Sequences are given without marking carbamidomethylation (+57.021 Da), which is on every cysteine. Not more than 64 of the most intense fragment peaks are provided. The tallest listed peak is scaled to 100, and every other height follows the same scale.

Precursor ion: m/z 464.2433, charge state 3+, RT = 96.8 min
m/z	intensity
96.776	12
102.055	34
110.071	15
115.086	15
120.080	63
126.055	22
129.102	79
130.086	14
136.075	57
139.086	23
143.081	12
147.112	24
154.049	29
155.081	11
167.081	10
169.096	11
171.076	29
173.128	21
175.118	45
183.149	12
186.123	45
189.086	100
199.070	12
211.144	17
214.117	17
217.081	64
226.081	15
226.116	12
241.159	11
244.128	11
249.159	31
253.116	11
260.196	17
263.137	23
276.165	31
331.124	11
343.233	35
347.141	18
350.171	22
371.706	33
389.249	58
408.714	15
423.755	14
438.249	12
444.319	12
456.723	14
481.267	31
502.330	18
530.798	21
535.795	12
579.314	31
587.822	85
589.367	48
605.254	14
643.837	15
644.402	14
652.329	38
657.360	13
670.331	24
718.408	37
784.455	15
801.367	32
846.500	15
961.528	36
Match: SENVDKESLLTR
Match confidence: very high, 99%
Formula: C57H99N17O23
Calculated mass: 1389.7100 Da
Explained intensity: 46%
Backbone bonds with an ion: 10 of 11
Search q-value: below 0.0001
Peak annotations: 102.055 [Imm-E], 175.118 [y1], 186.123 [y3-H2O++], 189.086 [a2], 199.070 [b2-H2O], 214.117 [internal-NV], 217.081 [b2], 244.128 [internal-DK], 276.165 [y2], 331.124 [b3], 389.249 [y3], 423.755 [y7++], 481.267 [y8++], 502.330 [y4], 530.798 [y9++], 579.314 [y10-NH3++], 587.822 [y10++], 589.367 [y5], 643.837 [y11-NH3++], 718.408 [y6], 846.500 [y7], 961.528 [y8]

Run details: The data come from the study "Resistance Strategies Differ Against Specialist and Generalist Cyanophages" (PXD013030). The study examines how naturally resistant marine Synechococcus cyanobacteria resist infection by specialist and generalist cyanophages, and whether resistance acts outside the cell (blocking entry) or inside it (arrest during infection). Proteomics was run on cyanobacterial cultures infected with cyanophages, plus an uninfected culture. Conditions of this sample: organism: Synechococcus; treatment: cyanophage infection. Enzyme: trypsin. The spectra come from Q Exactive, and fragmentation was by HCD.